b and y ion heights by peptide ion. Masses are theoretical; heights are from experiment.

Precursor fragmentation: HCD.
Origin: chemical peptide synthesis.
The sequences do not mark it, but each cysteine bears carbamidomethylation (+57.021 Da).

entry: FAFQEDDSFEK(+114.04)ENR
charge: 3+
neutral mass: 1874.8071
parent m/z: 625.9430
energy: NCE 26
m/e | Height | assignment
----- | ----- | -----
175.119 | 4 | y1
219.113 | 47 | b2
289.162 | 12 | y2
330.675 | 5 | y4 2+
366.181 | 8 | b3
395.196 | 4 | y5 2+
418.204 | 17 | y3
468.730 | 7 | y6 2+
494.240 | 4 | b4
512.246 | 10 | y7 2+
569.760 | 5 | y8 2+
623.282 | 2 | b5
627.273 | 8 | y9 2+
660.342 | 24 | y4
691.795 | 32 | y10 2+
729.812 | 1 | b11 2+
738.309 | 6 | b6
755.824 | 30 | y11 2+
789.385 | 23 | y5
829.358 | 100 | y12 2+
853.336 | 3 | b7
864.877 | 31 | y13 2+
936.453 | 9 | y6
940.368 | 4 | b8
1023.485 | 9 | y7
1087.437 | 1 | b9
1138.512 | 5 | y8
1216.479 | 1 | b10
1253.539 | 10 | y9
1382.582 | 12 | y10

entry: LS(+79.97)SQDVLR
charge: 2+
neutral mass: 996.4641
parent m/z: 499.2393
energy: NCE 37
m/e | Height | assignment
----- | ----- | -----
175.119 | 80 | y1
281.090 | 6 | b2
288.203 | 34 | y2
315.682 | 2 | y5 2+
359.198 | 2 | y6 2+
387.271 | 100 | y3
502.298 | 92 | y4
630.357 | 38 | y5
717.389 | 49 | y6
884.387 | 5 | y7

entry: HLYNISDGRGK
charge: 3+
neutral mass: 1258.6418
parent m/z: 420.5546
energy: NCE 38
m/e | Height | assignment
----- | ----- | -----
147.113 | 3 | y1
204.134 | 11 | y2
209.132 | 7 | y4 2+
251.150 | 100 | b2
266.646 | 2 | y5 2+
310.162 | 3 | y6 2+
360.235 | 2 | y3
414.214 | 35 | b3
417.257 | 78 | y4
528.257 | 51 | b4
532.284 | 43 | y5
619.316 | 55 | y6
641.341 | 3 | b5
732.400 | 3 | y7
846.443 | 2 | y8

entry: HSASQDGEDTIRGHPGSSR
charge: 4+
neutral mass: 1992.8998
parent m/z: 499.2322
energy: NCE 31
m/e | Height | assignment
----- | ----- | -----
175.119 | 3 | y1
225.098 | 24 | b2
233.117 | 3 | y7 3+
252.132 | 100 | y5 2+
256.117 | 3 | b5 2+
296.135 | 8 | b3
313.630 | 10 | b6 2+
320.662 | 1 | y6 2+
342.141 | 4 | b7 2+
349.183 | 10 | y3
356.528 | 5 | y10 3+
383.167 | 15 | b4
394.871 | 5 | y11 3+
406.204 | 32 | y4
427.223 | 2 | y8 2+
437.885 | 2 | y12 3+
456.892 | 9 | y13 3+
483.765 | 4 | y9 2+
495.234 | 17 | y14 3+
497.891 | 2 | b14 3+
503.257 | 52 | y5
511.226 | 14 | b5
534.289 | 18 | y10 2+
549.249 | 5 | b16 3+
566.931 | 3 | y16 3+
590.610 | 2 | y17 3+
591.802 | 35 | y11 2+
619.621 | 1 | y18 3+
626.253 | 14 | b6
640.316 | 4 | y6
649.292 | 2 | b12 2+
656.324 | 14 | y12 2+
677.803 | 6 | b13 2+
683.274 | 9 | b7
684.834 | 33 | y13 2+
697.338 | 19 | y7
742.348 | 33 | y14 2+
746.332 | 20 | b14 2+
806.377 | 6 | y15 2+
812.317 | 2 | b8
849.893 | 9 | y16 2+
927.344 | 2 | b9
1354.598 | 1 | b13

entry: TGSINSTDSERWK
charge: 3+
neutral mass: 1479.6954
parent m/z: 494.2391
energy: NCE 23
m/e | Height | assignment
----- | ----- | -----
147.113 | 17 | y1
159.076 | 47 | b2
245.150 | 2 | y3 2+
246.108 | 16 | b3
353.188 | 10 | y5 2+
359.193 | 2 | b4
410.701 | 2 | y6 2+
461.225 | 7 | y7 2+
473.235 | 1 | b5
504.741 | 18 | y8 2+
561.762 | 77 | y9 2+
618.304 | 39 | y10 2+
661.315 | 3 | b7
661.820 | 100 | y11 2+
667.802 | 2 | b12 2+
690.331 | 71 | y12 2+
705.368 | 3 | y5
776.342 | 2 | b8
820.395 | 2 | y6
1122.517 | 1 | y9